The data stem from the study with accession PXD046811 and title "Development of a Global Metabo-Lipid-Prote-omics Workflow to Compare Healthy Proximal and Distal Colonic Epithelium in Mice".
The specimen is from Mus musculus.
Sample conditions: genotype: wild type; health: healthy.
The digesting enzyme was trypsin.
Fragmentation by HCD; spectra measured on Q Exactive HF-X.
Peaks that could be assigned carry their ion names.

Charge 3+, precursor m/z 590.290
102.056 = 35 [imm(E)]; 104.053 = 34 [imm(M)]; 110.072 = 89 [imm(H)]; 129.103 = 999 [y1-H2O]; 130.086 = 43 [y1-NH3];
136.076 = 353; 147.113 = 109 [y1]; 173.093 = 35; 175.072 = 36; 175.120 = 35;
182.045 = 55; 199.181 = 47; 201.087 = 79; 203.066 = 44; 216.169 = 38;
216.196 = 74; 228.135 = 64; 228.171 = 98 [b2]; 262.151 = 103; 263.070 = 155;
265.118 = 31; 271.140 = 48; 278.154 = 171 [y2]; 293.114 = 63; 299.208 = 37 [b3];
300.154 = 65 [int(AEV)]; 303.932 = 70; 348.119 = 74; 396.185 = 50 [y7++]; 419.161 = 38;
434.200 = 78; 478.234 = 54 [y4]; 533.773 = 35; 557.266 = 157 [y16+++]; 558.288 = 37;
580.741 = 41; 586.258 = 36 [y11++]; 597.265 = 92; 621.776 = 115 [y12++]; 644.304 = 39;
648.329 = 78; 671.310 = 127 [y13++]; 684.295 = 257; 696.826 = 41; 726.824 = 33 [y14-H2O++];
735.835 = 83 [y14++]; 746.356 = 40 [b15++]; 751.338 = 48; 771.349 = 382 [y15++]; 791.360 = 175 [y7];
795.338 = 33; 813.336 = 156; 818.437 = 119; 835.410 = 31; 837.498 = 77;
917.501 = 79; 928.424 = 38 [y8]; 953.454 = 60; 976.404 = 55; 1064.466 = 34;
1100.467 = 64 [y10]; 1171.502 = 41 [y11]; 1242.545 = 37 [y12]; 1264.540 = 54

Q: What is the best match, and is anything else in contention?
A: VKAEVAAGDHPTDAEMK
ID confidence: almost certain